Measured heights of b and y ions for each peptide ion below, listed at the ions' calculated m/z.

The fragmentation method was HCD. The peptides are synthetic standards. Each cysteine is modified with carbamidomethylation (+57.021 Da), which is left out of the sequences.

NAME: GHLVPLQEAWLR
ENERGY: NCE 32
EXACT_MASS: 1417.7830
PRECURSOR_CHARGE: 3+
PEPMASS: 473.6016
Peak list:
175.119 / 31 y1
195.088 / 9 b2
252.650 / 18 b5^2
273.163 / 4 y4^2
288.203 / 21 y2
308.172 / 35 b3
309.192 / 6 b6^2
373.221 / 6 b7^2
407.240 / 75 b4
474.282 / 100 y3
504.293 / 38 b5
545.319 / 47 y4
617.377 / 29 b6
674.362 / 73 y5
745.436 / 7 b7
802.421 / 30 y6

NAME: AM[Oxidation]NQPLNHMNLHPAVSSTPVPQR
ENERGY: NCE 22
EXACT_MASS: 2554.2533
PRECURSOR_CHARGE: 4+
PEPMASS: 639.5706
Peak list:
175.119 / 2 y1
200.619 / 10 y3^2
219.080 / 9 b2
298.679 / 80 y5^2
333.123 / 2 b3
349.203 / 9 y6^2
400.230 / 67 y3
461.181 / 8 b4
499.299 / 3 y4
529.250 / 7 b14^3
562.273 / 10 b15^3
569.814 / 9 y11^2
591.284 / 9 b16^3
596.352 / 100 y5
620.294 / 8 b17^3
640.797 / 7 b11^2
653.977 / 11 b18^3
686.328 / 3 b19^3
697.399 / 3 y6
699.034 / 20 y19^3
709.327 / 9 b12^2
719.351 / 3 b20^3
779.734 / 34 y21^3
784.431 / 3 y7
793.372 / 4 b14^2
817.428 / 3 y15^2
842.906 / 6 b15^2
871.463 / 7 y8
886.422 / 5 b16^2
929.938 / 13 b17^2
970.532 / 3 y9
980.462 / 33 b18^2

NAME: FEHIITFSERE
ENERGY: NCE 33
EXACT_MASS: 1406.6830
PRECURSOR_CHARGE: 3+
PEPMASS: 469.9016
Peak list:
148.060 / 2 y1
207.592 / 1 b3^2
260.622 / 5 y4^2
264.134 / 1 b4^2
277.118 / 2 b2
304.162 / 16 y2
320.676 / 1 b5^2
334.156 / 5 y5^2
371.200 / 4 b6^2
384.680 / 1 y6^2
414.177 / 76 b3
433.204 / 19 y3
444.734 / 1 b7^2
520.236 / 100 y4
527.261 / 32 b4
566.293 / 1 y9^2
630.822 / 1 b10^2
640.345 / 9 b5
667.305 / 35 y5
741.393 / 4 b6
768.352 / 19 y6
881.436 / 2 y7
888.461 / 1 b7
994.520 / 1 y8

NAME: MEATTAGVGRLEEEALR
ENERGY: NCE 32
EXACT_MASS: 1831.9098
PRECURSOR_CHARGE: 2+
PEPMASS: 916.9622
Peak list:
175.119 / 96 y1
261.090 / 35 b2
288.203 / 11 y2
332.127 / 21 b3
359.240 / 45 y3
433.175 / 7 b4
488.283 / 34 y4
508.280 / 8 y8^2
536.791 / 7 y9^2
614.836 / 9 y11^2
617.325 / 23 y5
650.354 / 8 y12^2
746.368 / 6 y6
786.921 / 100 y15^2
859.452 / 16 y7
1216.599 / 16 b12
1345.642 / 23 b13
1474.684 / 24 b14
1545.721 / 11 b15
1658.805 / 16 b16

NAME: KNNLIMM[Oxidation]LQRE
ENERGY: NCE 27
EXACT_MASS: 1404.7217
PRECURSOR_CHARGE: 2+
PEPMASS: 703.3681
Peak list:
148.060 / 12 y1
243.145 / 22 b2
304.162 / 20 y2
357.188 / 11 b3
432.220 / 18 y3
470.272 / 24 b4
545.304 / 19 y4
583.356 / 31 b5
629.842 / 36 b10^2
692.340 / 25 y5
714.397 / 13 b6
823.380 / 100 y6
861.432 / 3 b7
936.464 / 76 y7
974.516 / 3 b8
1049.548 / 27 y8
1102.575 / 5 b9
1163.591 / 36 y9
1277.634 / 42 y10

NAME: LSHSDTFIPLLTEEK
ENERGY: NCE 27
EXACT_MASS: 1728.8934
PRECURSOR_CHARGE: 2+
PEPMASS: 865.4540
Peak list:
147.113 / 5 y1
201.123 / 1 b2
276.155 / 9 y2
338.182 / 25 b3
405.198 / 6 y3
425.214 / 12 b4
506.246 / 19 y4
540.241 / 13 b5
556.293 / 2 b10^2
612.835 / 1 b11^2
619.330 / 9 y5
641.289 / 9 b6
732.414 / 1 y6
765.396 / 100 y13^2
788.357 / 22 b7
808.912 / 23 y14^2
829.467 / 86 y7
901.441 / 45 b8
942.551 / 18 y8
998.494 / 1 b9
1089.619 / 15 y9
1111.578 / 6 b10
1190.667 / 16 y10
1224.662 / 6 b11
1305.694 / 21 y11
1325.710 / 2 b12
1392.726 / 38 y12
1454.753 / 1 b13
1529.785 / 1 y13
1583.795 / 2 b14

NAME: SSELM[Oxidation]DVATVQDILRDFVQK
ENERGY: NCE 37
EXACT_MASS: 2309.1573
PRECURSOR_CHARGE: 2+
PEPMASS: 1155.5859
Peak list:
147.113 / 10 y1
304.114 / 58 b3
417.198 / 12 b4
679.260 / 17 b6
1018.604 / 59 y8
1133.631 / 18 y9
1261.690 / 36 y10
1360.758 / 40 y11
1461.806 / 40 y12
1532.843 / 100 y13
1631.911 / 18 y14